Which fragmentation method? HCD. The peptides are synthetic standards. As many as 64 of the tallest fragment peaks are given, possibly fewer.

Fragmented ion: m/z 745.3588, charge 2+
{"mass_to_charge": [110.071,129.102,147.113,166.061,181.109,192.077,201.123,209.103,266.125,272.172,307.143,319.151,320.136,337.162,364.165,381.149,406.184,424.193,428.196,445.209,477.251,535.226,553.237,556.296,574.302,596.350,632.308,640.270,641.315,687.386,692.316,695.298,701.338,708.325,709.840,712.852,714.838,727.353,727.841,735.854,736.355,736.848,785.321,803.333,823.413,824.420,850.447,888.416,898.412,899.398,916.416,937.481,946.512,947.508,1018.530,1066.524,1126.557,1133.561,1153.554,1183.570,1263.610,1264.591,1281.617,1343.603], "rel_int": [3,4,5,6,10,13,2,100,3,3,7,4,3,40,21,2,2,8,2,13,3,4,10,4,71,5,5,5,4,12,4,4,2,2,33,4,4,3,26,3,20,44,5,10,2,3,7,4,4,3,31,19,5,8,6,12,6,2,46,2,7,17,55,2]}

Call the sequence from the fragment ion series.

Precursor: m/z 745.3588; charge: 2+; neutral mass: 1488.703 Da.

From the C-terminus, the y series, with water plus one proton (19.018) as its origin:
y1 147.113: +128.095 = K
y2 307.143: +160.030 = C(+57.02)
y3 364.165: +57.022 = G
y4 477.251: +113.086 = L/I
y5 574.302: +97.051 = P
y6 687.386: +113.084 = L/I
y7 850.447: +163.061 = Y
y8 937.481: +87.034 = S
y9 1066.524: +129.043 = E
y10 1153.554: +87.030 = S
y11 1281.617: +128.063 = Q
Remaining mass between the last y ion and MH+: 208.09 = a gap that fits A + H (order open)

Beginning at a proton (1.007), read the b ions from the N-terminus:
b2 209.103: +208.096 = a gap that fits A + H (order open)
b3 337.162: +128.059 = Q
b4 424.193: +87.031 = S
b5 553.237: +129.044 = E
b6 640.270: +87.033 = S
b7 803.333: +163.063 = Y
b8 916.416: +113.083 = L/I
b10 1126.557: +210.141 = a gap that fits L/I + P (order open)
b11 1183.570: +57.013 = G
b12 1343.603: +160.033 = C(+57.02)
Mass difference, last b ion to MH+ minus H2O: 128.10 = K

Together the steps give [gap 208.096]QSESYLPLGC(cam)K, with each open stretch written as its mass. Each L may be isoleucine.

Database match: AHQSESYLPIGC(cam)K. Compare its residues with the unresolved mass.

208.096 = AH (calculated 208.096)
Its calculated mass is 1488.703 Da, and the precursor gives 1488.703.

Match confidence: 0.99
Annotated peaks: 147.113 is y1 | 307.143 is y2 | 364.165 is y3 | 477.251 is y4 | 574.302 is y5 | 687.386 is y6 | 850.447 is y7 | 937.481 is y8 | 1066.524 is y9 | 1153.554 is y10 | 1281.617 is y11 | 641.315 is y11^2+ | 709.840 is y12^2+ | 209.103 is b2 | 337.162 is b3 | 424.193 is b4 | 553.237 is b5 | 640.270 is b6 | 803.333 is b7 | 916.416 is b8 | 1126.557 is b10 | 1183.570 is b11 | 1343.603 is b12 | 129.102 is y1-H2O | 1263.610 is y11-H2O | 1264.591 is y11-NH3 | 632.308 is y11-H2O^2+ | 319.151 is b3-H2O | 320.136 is b3-NH3 | 406.184 is b4-H2O | 535.226 is b5-H2O | 785.321 is b7-H2O | 898.412 is b8-H2O | 899.398 is b8-NH3 | 181.109 is a2 | 888.416 is a8 | 736.355 is prec-H2O^2+ | 736.848 is prec-NH3^2+ | 266.125 is internal HQ | 428.196 is internal PIGC(cam) | 110.071 is Imm-H